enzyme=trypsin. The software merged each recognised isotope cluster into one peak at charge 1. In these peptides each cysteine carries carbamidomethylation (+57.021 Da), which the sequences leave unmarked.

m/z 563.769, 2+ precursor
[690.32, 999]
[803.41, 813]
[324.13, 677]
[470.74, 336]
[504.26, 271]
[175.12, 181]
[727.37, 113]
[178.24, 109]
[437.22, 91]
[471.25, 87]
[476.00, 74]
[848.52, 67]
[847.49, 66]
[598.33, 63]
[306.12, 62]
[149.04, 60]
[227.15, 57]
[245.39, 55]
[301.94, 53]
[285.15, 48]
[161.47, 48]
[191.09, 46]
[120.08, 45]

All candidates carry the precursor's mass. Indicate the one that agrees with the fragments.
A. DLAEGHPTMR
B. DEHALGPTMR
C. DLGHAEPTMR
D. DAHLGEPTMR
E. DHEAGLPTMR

Best fit: D

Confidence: 0.99
Labelled peaks: {"690.32": "y6", "803.41": "y7", "324.13": "b3", "470.74": "y8 2+", "504.26": "y4", "175.12": "y1", "437.22": "b4", "306.12": "b3-H2O"}